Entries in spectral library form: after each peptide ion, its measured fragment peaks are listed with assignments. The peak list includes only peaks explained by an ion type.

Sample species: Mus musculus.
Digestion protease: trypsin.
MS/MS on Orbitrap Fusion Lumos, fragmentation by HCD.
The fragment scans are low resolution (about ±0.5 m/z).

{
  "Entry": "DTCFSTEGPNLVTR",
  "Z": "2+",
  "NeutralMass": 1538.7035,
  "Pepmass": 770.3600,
  "mass_to_charge": [120.23,175.08,189.09,199.11,217.04,276.16,302.06,320.18,375.26,439.22,449.11,467.08,699.45,700.40,756.49,757.49,813.42,885.48,886.49,986.64,987.55,1055.65,1073.66,1074.55,1220.71,1221.87,1323.68,1324.74],
  "y": [6.1,19.4,20.4,49.1,20.8,19.1,49.6,22.1,13.2,7.3,8.0,8.0,34.1,14.5,100.0,55.3,5.1,39.6,26.1,56.9,21.9,8.1,60.9,40.7,14.2,7.7,12.4,8.6],
  "annotation": ["F immonium","y1","a2","b2-H2O","b2","y2","b3-H2O","b3","y3","a4","b4-H2O","b4","y6","y6 M+1","y7","y7 M+1","a8","y8","y8 M+1","y9","y9 M+1","y10-H2O","y10","y10 M+1","y11","y11 M+1","y12","y12 M+1"]
}
Certainty: 0.99

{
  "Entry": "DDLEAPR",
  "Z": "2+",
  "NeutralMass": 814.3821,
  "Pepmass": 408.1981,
  "mass_to_charge": [175.05,203.03,231.05,272.14,343.23,344.15,454.22,455.23,472.19,585.36,586.39],
  "y": [53.7,31.8,32.7,78.6,82.0,26.4,27.4,11.6,100.0,51.3,23.3],
  "annotation": ["y1","a2","b2","y2","y3","b3","y4-H2O","y4-H2O M+1","y4","y5","y5 M+1"]
}
Certainty: 0.99

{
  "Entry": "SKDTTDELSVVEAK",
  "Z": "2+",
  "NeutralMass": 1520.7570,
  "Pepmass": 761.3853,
  "mass_to_charge": [129.11,147.13,198.08,199.08,216.15,218.16,313.21,329.20,331.15,347.21,373.16,414.15,415.15,432.24,433.18,446.25,545.36,615.40,630.34,632.37,648.34,709.02,717.82,745.50,752.58,874.51,890.45,977.53,989.55,990.49,1058.61,1076.55,1090.63,1091.64,1175.70,1191.69,1192.71,1306.71,1307.75],
  "y": [100.0,20.5,13.4,15.9,41.2,39.8,10.0,19.3,23.2,26.8,13.0,7.8,11.6,23.8,9.6,28.5,12.3,11.1,7.4,22.8,8.1,7.0,10.3,19.2,17.9,14.1,10.6,9.0,29.1,18.8,8.1,10.2,26.3,11.3,7.6,28.0,9.4,52.9,20.5],
  "annotation": ["y1-H2O","y1","b2-H2O","b2-NH3","b2","y2","b3-H2O","y3-H2O","b3","y3","y7^2+","b4-H2O","b4-NH3","b4","b4 M+1","y4","y5","y6-NH3","b6-H2O","y6","b6","y13-H2O^2+","y13^2+","y7","precursor-H2O^2+","y8","b8","b9","y9","y9 M+1","b10-H2O","b10","y10","y10 M+1","b11","y11","y11 M+1","y12","y12 M+1"]
}
Certainty: 0.99

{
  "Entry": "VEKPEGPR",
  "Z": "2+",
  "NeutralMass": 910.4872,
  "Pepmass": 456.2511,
  "mass_to_charge": [175.09,201.07,229.12,278.20,329.25,342.17,397.79,406.81,447.43,458.27,459.38,538.29,555.33,556.31,683.44,684.38,812.43,813.40],
  "y": [3.2,19.1,11.0,8.0,10.5,29.7,7.9,6.5,3.0,4.7,1.3,2.3,100.0,30.2,21.6,7.0,10.7,4.1],
  "annotation": ["y1","a2","b2","y5^2+","y3 or a3","y6^2+","y7-H2O^2+","y7^2+","precursor-H2O^2+","y4","y4 M+1","y5-NH3","y5","y5 M+1","y6","y6 M+1","y7","y7 M+1"]
}
Certainty: 0.99